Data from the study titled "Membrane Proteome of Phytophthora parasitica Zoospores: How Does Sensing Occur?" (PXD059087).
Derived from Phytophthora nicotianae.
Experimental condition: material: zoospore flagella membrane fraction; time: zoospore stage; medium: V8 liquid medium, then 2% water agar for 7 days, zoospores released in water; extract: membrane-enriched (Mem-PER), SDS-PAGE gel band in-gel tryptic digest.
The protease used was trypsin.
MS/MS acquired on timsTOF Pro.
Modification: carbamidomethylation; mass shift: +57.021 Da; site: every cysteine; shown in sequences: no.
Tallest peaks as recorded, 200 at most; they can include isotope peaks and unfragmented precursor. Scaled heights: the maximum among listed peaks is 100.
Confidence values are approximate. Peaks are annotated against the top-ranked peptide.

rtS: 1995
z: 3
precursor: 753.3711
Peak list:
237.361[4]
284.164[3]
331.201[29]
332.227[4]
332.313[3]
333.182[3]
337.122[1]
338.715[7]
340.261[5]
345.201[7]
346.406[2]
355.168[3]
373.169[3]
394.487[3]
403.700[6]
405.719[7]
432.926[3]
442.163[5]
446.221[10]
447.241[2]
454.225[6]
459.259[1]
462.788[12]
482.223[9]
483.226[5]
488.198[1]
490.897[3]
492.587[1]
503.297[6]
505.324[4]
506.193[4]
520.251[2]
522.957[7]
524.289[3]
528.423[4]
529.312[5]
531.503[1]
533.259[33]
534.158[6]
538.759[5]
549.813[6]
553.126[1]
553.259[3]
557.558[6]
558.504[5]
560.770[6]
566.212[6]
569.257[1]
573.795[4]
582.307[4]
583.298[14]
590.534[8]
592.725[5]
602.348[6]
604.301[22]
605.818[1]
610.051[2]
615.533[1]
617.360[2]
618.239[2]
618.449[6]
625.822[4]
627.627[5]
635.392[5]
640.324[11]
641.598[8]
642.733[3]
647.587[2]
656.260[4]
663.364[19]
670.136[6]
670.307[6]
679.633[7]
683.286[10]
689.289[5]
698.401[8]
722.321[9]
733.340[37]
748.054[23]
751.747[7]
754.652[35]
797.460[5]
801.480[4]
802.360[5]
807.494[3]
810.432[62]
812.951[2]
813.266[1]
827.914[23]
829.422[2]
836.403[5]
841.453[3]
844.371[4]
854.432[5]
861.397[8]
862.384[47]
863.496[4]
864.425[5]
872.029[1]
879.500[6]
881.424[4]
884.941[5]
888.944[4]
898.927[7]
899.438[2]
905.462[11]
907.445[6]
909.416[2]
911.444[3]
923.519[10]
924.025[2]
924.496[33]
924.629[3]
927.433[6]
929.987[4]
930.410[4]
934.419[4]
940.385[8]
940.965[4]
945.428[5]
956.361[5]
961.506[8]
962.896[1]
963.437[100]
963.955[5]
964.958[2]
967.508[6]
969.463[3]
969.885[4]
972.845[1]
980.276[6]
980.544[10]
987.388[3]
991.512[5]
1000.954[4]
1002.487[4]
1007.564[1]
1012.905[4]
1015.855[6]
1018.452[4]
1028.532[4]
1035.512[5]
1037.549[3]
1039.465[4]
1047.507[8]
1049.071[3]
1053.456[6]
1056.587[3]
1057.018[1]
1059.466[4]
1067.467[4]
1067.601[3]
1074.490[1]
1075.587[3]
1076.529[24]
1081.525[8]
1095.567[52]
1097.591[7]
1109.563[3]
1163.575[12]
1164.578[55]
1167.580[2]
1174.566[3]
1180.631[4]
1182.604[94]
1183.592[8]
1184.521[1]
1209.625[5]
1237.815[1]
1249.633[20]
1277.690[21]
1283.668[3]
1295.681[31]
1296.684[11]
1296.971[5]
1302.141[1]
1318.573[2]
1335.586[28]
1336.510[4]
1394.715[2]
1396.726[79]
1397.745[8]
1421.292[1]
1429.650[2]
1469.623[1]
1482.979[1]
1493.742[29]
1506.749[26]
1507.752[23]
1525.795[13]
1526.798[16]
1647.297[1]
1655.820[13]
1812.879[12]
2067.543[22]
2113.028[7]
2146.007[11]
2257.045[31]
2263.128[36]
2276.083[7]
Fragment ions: 331.201 = y3 | 446.221 = y4 | 533.259 = y5 | 604.301 = y6 | 733.340 = y7 | 862.384 = y8 | 963.437 = y9 | 482.223 = y9++ | 1076.529 = y10 | 538.759 = y10++ | 1335.586 = y13 | 663.364 = b5 | 810.432 = b6 | 405.719 = b6++ | 923.519 = b7 | 980.544 = b8 | 1095.567 = b9 | 1182.604 = b10 | 1295.681 = b11 | 1396.726 = b12 | 1525.795 = b13 | 827.914 = b14++ | 1812.879 = b16 | 844.371 = y8-H2O | 945.428 = y9-H2O | 1318.573 = y13-NH3 | 1164.578 = b10-H2O | 583.298 = b10-NH3++ | 1277.690 = b11-H2O | 854.432 = b15-H2O++ | 1047.507 = b19-H2O++ | 1296.684 = b11 isotope | 1526.798 = b13 isotope
Sequence: RPVFYFIGDSITEQ[Deamidated]ASDPSK
Reliability: 99%
Alternative assignments: n/a
Precursor mass error: +0.5 ppm
Share of listed intensity explained: 49%
Bond coverage: 13 of 19
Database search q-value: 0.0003
Protein match: Isoamyl acetate-hydrolyzing esterase 1 (AM587_10006427, W2MNL8)
Position in protein: 10-29
Species: Phytophthora nicotianae
Observed mass: 2257.091 Da
Residues the ladder does not order: R1-Y5, P18-K20